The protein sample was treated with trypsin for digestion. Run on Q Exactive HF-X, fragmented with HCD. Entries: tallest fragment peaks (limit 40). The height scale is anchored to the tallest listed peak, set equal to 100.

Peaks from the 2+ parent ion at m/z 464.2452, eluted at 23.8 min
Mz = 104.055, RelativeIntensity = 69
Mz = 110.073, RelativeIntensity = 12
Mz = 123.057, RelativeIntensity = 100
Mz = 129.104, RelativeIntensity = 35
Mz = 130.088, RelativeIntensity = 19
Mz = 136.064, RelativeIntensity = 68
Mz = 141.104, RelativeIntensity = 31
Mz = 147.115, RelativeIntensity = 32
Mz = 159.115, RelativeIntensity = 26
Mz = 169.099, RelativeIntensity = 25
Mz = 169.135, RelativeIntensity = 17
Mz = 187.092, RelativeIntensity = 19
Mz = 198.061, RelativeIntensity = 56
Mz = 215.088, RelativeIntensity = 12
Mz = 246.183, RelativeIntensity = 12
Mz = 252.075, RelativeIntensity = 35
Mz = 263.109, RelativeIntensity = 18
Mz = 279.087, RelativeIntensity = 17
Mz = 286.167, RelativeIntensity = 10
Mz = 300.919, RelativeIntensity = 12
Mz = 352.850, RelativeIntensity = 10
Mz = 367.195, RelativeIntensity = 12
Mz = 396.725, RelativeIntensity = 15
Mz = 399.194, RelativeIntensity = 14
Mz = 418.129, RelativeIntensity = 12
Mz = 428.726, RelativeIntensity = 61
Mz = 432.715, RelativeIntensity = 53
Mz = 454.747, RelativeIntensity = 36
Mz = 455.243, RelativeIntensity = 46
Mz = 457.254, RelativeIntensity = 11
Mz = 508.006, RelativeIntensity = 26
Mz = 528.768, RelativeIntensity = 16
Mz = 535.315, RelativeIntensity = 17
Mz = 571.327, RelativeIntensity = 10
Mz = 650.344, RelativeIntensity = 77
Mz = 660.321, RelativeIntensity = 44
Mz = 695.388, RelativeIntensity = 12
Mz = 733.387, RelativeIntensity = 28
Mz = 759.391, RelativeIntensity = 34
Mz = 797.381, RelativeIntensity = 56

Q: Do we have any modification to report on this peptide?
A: Yes (oxidation on M9).

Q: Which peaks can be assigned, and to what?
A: 263.109 = y2 +PM[+15.9949], 660.321 = y6, 759.391 = y7 +V, 428.726 = y8 2+ +P, 169.099 = b2 +AP, 695.388 = y7-CH4SO, 396.725 = y8-CH4SO 2+, 141.104 = a2, 455.243 = prec-H2O 2+, 104.055 = immonium M

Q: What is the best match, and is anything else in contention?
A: APVGRPSPM[+15.9949]
Certainty: 95%

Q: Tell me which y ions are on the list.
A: y2, y6, y7 and y8.

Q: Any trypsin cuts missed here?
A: Count: 0.

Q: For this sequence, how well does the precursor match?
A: Error +12.3 ppm vs. calculated m/z 464.2395.

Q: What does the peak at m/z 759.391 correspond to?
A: The ion at m/z 759.391 is y7, corresponding to the last 7 residues (VGRPSPM), charge 1+.